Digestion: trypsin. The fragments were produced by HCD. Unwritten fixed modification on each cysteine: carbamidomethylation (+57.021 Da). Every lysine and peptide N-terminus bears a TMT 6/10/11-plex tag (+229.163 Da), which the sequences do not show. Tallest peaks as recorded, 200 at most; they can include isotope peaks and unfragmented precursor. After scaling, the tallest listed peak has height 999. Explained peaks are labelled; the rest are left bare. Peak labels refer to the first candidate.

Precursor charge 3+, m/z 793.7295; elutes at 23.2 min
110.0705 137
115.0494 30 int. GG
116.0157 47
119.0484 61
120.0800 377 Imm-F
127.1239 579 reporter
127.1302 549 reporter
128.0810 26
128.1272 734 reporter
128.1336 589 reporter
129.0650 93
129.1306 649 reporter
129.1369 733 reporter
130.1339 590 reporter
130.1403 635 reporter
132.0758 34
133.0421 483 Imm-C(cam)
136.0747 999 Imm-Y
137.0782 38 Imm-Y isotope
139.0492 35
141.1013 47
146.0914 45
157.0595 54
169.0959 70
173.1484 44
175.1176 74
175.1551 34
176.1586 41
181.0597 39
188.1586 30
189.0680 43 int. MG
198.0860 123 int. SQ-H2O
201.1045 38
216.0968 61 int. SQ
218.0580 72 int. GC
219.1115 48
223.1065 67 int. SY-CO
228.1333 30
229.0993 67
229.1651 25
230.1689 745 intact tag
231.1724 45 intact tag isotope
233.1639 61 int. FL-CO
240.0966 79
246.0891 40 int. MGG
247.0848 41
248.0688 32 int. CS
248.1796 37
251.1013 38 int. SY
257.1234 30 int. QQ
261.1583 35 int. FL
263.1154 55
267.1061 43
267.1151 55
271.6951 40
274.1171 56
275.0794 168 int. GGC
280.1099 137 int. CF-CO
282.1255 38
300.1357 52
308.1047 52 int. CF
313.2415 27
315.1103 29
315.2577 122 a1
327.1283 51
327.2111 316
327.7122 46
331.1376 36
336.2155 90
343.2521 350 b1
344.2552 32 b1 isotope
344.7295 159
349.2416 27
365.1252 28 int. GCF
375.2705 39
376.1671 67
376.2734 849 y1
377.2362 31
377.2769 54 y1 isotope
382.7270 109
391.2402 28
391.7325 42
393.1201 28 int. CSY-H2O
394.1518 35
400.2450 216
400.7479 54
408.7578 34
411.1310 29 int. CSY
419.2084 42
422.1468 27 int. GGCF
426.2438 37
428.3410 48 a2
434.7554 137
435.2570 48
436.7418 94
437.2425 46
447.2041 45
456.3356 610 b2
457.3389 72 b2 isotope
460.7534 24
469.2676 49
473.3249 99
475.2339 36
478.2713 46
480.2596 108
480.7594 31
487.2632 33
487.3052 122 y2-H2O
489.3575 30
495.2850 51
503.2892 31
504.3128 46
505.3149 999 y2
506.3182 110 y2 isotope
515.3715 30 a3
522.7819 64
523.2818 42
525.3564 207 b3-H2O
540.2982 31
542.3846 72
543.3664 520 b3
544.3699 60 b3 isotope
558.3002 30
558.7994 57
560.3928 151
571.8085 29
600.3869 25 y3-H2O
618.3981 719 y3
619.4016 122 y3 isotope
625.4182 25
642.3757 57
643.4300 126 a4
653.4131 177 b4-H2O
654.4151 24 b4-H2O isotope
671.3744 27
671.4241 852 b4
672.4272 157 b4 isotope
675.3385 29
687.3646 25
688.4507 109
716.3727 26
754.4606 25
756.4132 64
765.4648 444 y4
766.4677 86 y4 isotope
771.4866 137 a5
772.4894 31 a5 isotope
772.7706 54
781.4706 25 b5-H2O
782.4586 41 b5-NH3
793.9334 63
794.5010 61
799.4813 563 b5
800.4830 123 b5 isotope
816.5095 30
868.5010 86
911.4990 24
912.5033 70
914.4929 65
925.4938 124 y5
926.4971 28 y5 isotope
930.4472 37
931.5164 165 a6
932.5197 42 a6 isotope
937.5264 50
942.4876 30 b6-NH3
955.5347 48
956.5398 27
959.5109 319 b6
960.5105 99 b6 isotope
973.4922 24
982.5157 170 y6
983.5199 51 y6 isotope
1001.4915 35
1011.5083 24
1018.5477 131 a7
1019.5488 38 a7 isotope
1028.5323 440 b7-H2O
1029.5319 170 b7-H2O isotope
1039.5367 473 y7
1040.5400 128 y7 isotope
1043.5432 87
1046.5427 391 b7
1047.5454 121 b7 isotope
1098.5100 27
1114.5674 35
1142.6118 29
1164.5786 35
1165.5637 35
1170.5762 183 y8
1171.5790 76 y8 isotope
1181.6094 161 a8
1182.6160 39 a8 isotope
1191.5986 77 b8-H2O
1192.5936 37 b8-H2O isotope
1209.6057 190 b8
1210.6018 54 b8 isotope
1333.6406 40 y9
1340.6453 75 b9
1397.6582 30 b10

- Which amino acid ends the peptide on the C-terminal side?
  That is lysine (K).

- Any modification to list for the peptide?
  No, there is none to report.

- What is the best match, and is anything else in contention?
  LLSQQCSYMGGCFLEK
Confidence: 99%
Alternatives: nothing close